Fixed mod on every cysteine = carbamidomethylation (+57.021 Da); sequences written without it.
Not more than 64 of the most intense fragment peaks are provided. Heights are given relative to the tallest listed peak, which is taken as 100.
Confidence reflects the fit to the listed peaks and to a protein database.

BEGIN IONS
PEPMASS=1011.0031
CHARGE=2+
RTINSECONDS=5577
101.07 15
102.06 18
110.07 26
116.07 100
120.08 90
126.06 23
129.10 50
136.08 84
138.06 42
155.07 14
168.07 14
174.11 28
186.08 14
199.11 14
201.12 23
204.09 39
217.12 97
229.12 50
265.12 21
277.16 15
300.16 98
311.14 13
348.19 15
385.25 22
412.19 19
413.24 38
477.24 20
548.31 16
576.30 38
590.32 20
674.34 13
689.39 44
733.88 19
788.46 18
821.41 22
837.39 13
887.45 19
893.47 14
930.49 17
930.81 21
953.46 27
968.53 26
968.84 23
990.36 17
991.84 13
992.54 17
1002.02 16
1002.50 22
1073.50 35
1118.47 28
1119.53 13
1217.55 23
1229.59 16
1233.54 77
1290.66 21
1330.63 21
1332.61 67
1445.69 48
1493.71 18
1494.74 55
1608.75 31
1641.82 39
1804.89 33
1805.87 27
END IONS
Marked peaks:
imm. E 102.06
y1 116.07
imm. F 120.08
imm. Y 136.08
y2-H2O 199.11
a2 201.12
y2 217.12
b2 229.12
int YT 265.12
int LY 277.16
b3 300.16
int FY 311.14
int ALY 348.19
a4 385.25
int FYT 412.19
b4 413.24
int EALY 477.24
a5 548.31
b5 576.30
b12²⁺ 674.34
b6 689.39
b7 788.46
b14²⁺ 821.41
y7 887.45
b8-H2O 930.49
b16²⁺ 953.46
precursor-NH3²⁺ 1002.50
y9 1073.50
y10 1233.54
b11 1290.66
b12-NH3 1330.63
y11 1332.61
y12 1445.69
b13 1494.74
y13 1608.75
b14 1641.82
b15 1804.89
Possible sequences:
1. VEALYLVCGERGFFYTP: fairly high
Modified residues: only the fixed ones
Calculated monoisotopic mass: 2019.9764 Da
Precursor error: +7.5 ppm
Intensity explained: 70%
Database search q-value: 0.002
Precursor neutral mass: 2019.992 Da
Order not fixed by the main ion series: V1-E2, G9-E10

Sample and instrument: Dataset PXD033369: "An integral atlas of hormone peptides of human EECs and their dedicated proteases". The sample was taken from Homo sapiens. Recorded for this sample: genotype: CPE knockout. Which protease was used? None; the peptides were measured undigested. Acquired on Orbitrap Exploris 480.